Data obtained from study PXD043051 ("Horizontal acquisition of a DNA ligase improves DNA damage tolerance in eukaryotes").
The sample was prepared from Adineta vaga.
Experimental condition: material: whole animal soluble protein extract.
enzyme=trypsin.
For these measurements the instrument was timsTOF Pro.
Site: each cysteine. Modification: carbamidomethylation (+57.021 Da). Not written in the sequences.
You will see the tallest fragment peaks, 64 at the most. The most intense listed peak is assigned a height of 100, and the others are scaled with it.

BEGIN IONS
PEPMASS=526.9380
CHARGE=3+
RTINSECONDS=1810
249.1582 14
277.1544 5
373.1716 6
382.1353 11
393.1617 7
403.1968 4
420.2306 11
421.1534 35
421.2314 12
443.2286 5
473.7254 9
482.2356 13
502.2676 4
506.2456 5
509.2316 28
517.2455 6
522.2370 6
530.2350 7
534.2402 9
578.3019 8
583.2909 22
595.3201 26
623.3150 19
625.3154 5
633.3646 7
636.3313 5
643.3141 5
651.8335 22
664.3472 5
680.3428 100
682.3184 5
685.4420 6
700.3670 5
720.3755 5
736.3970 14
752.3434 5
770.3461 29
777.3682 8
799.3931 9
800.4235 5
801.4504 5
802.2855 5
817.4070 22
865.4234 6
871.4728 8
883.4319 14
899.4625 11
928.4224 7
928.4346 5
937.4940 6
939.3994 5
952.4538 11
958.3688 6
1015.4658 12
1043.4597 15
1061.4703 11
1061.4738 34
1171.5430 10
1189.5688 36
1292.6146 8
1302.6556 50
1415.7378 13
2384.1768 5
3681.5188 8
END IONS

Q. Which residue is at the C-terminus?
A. Lysine, i.e. K.

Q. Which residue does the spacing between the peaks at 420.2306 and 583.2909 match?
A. Gap of 163.0603 observed, consistent with residue mass 163.0633 for tyrosine (Y).

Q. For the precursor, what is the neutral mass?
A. It comes to 1577.792 Da, via (m/z − 1.00728) × 3.

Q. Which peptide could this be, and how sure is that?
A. YILKDEHPYCIK (99%)

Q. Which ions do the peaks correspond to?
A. 249.1582: a2, 277.1544: b2, 373.1716: int(KDE), 382.1353: int(DEH), 403.1968: y3-NH3, 420.2306: y3, 421.1534: int(PYC), 473.7254: y7^2+, 522.2370: y8-H2O^2+, 534.2402: int(PYCI), 583.2909: y4, 633.3646: b5, 643.3141: y10-NH3^2+, 651.8335: y10^2+, 680.3428: y5, 817.4070: y6, 871.4728: a7, 899.4625: b7, 928.4346: y7-H2O, 1043.4597: y8-H2O, 1061.4738: y8, 1171.5430: y9-H2O, 1189.5688: y9, 1302.6556: y10, 1415.7378: y11